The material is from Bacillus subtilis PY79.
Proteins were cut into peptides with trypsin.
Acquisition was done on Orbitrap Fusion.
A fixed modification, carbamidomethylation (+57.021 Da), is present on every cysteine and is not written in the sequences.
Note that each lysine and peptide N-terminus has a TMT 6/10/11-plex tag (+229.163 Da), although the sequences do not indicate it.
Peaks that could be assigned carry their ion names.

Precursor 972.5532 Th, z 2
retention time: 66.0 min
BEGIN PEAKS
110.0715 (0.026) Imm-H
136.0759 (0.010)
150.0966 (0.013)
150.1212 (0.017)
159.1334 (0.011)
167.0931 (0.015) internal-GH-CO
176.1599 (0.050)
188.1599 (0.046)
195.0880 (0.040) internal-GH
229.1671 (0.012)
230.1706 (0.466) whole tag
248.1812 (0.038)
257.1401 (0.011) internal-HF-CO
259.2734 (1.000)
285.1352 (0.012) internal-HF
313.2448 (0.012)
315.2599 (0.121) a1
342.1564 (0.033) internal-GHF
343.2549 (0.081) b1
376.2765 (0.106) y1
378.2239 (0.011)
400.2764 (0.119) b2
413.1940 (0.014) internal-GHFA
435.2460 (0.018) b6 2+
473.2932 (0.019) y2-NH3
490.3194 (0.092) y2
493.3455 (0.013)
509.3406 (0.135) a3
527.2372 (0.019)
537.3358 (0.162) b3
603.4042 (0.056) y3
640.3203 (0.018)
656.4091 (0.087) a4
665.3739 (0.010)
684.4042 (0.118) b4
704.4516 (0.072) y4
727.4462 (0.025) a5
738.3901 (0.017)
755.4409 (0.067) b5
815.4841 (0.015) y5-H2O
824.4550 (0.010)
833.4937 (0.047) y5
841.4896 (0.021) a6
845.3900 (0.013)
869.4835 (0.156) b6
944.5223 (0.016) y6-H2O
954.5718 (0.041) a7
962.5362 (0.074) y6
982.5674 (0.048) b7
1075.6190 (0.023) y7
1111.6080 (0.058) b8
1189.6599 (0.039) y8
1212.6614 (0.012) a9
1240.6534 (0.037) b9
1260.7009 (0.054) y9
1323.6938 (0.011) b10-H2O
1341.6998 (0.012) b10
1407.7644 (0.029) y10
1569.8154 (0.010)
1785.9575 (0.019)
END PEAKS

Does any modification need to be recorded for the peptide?
No, none.

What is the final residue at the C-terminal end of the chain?
The residue is lysine (K).

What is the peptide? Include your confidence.
IGHFANIEETLNK
Assignment confidence: near certain, 99%
Lower-ranked matches: none

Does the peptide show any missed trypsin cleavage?
Missed cleavages: none.

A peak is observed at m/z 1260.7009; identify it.
You are looking at y9 at m/z 1260.7009, which corresponds to the last 9 residues (ANIEETLNK), charge 1+.

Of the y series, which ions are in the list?
y1, y2, y3, y4, y5, y6, y7, y8, y9 and y10.

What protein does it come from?
Septum site-determining protein DivIVA (divIVA, P71021), residues 57 to 69.